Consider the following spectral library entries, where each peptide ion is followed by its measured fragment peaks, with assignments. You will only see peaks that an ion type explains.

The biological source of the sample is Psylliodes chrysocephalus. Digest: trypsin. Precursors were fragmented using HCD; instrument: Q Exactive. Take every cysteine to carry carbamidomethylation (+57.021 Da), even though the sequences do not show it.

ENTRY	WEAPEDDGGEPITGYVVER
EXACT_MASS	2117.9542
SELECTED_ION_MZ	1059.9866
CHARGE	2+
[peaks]
[159.09,78] = Imm-W,
[175.12,122] = y_1,
[227.10,92] = int PE,
[288.13,66] = a_2,
[304.16,90] = y_2,
[316.13,318] = b_2,
[342.13,138] = int PED,
[387.17,161] = b_3,
[403.23,131] = y_3,
[413.17,61] = int APED,
[457.16,176] = int PEDD,
[502.30,118] = y_4,
[722.38,177] = y_6,
[823.43,225] = y_7,
[857.90,74] = y_16-H2O(2+),
[866.90,751] = y_16(2+),
[902.42,379] = y_17(2+),
[1033.57,999] = y_9,
[1086.41,62] = b_10,
[1162.61,89] = y_10,
[1219.62,115] = y_11,
[1276.65,274] = y_12,
[1391.68,133] = y_13,
[1506.71,165] = y_14,
[1635.74,65] = y_15,
[1732.81,294] = y_16,
[1803.85,92] = y_17
Probability: 99%

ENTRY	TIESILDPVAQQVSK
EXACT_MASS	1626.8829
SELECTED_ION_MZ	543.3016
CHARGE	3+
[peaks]
[129.10,255] = y_1-H2O,
[130.09,119] = y_1-NH3,
[147.11,184] = y_1,
[173.13,150] = int SI-CO,
[187.14,999] = a_2,
[197.13,207] = b_2-H2O,
[200.10,114] = int AQ,
[200.14,218] = int QV-CO,
[201.12,203] = int SI,
[215.14,422] = b_2,
[228.13,142] = int QV,
[229.12,165] = int LD,
[234.15,134] = y_2,
[312.16,202] = int DPV,
[328.16,152] = int AQQ,
[413.20,262] = b_4-H2O,
[428.75,466] = y_8(2+),
[431.21,147] = b_4,
[526.29,225] = b_5-H2O,
[589.33,177] = y_5,
[660.37,965] = y_6,
[759.43,238] = y_7,
[772.40,140] = b_7,
[856.49,326] = y_8
Probability: 99%